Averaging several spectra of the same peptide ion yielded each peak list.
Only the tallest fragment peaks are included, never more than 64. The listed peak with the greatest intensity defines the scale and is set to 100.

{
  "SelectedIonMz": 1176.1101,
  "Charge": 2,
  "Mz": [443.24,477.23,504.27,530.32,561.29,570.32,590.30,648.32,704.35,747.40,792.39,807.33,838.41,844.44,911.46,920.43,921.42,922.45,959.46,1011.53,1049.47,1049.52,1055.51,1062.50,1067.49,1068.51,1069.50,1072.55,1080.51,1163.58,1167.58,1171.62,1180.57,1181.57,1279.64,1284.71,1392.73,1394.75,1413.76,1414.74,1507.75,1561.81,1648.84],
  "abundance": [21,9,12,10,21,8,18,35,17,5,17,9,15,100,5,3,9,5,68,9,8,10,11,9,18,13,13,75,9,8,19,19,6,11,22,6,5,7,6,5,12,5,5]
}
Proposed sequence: TVEIFNSFELVLDPVSGTLDR [0.99]
Chemical formula: C106H167N25O35; Explained intensity: 82%; Cleavages seen: 14 of 20; Order not shown by the fragments: T1-E3, S7-F8, T18-R21
Fragment matches: {"b4": 443.24, "internal SFEL": 477.23, "y4": 504.27, "y5": 561.29, "b5": 590.30, "y6": 648.32, "b6": 704.35, "y7": 747.40, "y8": 844.44, "b8-H2O": 920.43, "b8-NH3": 921.42, "y9": 959.46, "y18++": 1011.53, "b9-H2O": 1049.47, "y10-NH3": 1055.51, "b9": 1067.49, "b9 M+1": 1068.51, "b9 M+2": 1069.50, "y10": 1072.55, "b10-NH3": 1163.58, "parent-NH3++": 1167.58, "y11": 1171.62, "b10": 1180.57, "b11": 1279.64, "y12": 1284.71, "b12": 1392.73, "y13": 1413.76, "y13 M+1": 1414.74, "b13": 1507.75}

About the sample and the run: This sample is of Zea mays origin. Fragmentation was done with CID.